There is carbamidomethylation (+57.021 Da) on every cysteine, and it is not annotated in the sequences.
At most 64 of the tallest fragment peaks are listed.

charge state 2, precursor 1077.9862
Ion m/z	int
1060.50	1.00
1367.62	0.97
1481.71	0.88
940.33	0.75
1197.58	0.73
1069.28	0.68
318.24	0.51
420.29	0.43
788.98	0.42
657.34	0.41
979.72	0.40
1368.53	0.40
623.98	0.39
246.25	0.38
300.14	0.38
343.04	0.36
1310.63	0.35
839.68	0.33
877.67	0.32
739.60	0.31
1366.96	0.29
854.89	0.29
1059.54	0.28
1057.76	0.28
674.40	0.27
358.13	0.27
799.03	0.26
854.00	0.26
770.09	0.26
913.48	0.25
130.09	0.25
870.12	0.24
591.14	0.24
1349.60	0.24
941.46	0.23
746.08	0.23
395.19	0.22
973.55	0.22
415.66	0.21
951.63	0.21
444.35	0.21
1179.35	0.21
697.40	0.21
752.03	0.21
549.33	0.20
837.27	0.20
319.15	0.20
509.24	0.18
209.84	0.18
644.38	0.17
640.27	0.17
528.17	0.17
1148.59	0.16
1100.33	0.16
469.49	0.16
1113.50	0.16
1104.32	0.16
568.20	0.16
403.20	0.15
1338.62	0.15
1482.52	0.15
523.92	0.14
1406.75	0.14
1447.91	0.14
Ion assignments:
* 246.25 = y2 +VK
* 420.29 = y4 +SS
* 549.33 = y5 +E
* 940.33 = y8 +DEF
* 1197.58 = y10 +QE
* 1310.63 = y11 +L
* 1367.62 = y12 +G
* 1481.71 = y13 +N
* 318.24 = b3 +TTD
* 674.40 = b6 +LNE
* 130.09 = y1-17
* 1349.60 = y12-18
* 300.14 = b3-18
* 528.17 = b5-17
* 657.34 = b6-17
* 403.20 = a4 or y4-17
* 1069.28 = precursor-18(2+)
* 1368.53 = y12+i
* 1482.52 = y13+i
Candidates:
1) TTDLNENGLQEDEFESSVK (confidence 99%)
Mods: none
Backbone bonds with an ion: 9 of 18
Protein match: Leucyl-cystinyl aminopeptidase (lnpep, A0A2R8QBK0)
Protein positions: 339-357
Protein's organism: Danio rerio
Neutral mass: 2153.958 Da

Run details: Species: Danio rerio. Sample conditions: material: extracellular vesicles. Protein digestion was performed with trypsin. Recorded with HCD fragmentation (instrument: LTQ Orbitrap). Expect fragment mass errors of up to 0.5 m/z.